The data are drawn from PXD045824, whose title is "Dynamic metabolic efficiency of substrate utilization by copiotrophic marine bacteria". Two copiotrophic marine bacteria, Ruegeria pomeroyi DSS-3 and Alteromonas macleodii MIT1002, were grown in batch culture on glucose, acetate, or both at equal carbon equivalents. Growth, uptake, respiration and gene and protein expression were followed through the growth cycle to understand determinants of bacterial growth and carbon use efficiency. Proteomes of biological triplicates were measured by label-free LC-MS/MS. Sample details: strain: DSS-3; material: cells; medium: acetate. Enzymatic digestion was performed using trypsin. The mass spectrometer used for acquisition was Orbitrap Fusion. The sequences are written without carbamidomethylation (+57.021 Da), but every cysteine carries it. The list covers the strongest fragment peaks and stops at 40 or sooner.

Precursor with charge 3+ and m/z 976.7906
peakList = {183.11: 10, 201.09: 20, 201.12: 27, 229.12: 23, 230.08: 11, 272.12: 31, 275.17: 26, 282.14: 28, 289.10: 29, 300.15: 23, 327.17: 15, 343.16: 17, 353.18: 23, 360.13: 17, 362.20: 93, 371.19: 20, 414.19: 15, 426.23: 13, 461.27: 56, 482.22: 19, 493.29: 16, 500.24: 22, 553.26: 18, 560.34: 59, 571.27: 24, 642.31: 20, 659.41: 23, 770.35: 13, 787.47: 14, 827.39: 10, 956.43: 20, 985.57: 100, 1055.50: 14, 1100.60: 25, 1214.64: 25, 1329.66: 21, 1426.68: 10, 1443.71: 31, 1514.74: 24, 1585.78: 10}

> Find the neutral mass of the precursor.
Applying (m/z − 1.00728) × 3 yields 2927.350 Da.

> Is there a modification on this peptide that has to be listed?
No modification to report.

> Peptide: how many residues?
Its length is 29 residues.

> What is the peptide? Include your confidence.
EVAAEAAQGEVCQAANDNDPTQVVVSGAK (firm)

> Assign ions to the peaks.
275.17 = y3 +GAK, 362.20 = y4 +S, 461.27 = y5 +V, 560.34 = y6 +V, 659.41 = y7 +V, 787.47 = y8 +Q, 985.57 = y10 +PT, 493.29 = y10^2+, 1100.60 = y11 +D, 1214.64 = y12 +N, 1329.66 = y13 +D, 1443.71 = y14 +N, 1514.74 = y15 +A, 1585.78 = y16 +A, 229.12 = b2 +EV, 300.15 = b3 +A, 371.19 = b4 +A, 500.24 = b5 +E, 571.27 = b6 +A, 642.31 = b7 +A, 827.39 = b9 +QG, 956.43 = b10 +E, 1055.50 = b11 +V, 1426.68 = y14-NH3, 282.14 = b3-H2O, 353.18 = b4-H2O, 482.22 = b5-H2O, 553.26 = b6-H2O, 201.12 = a2, 201.09 = AE internal, 230.08 = ND internal, 272.12 = AAE internal, 289.10 = CQ internal, 327.17 = PTQ internal, 343.16 = AAEA internal, 360.13 = CQA internal, 426.23 = PTQV internal

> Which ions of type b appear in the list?
b2, b3, b4, b5, b6, b7, b9, b10 and b11.

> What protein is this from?
Malonyl CoA-acyl carrier protein transacylase (fabD, Q5LR55, Ruegeria pomeroyi), residues 146 to 174.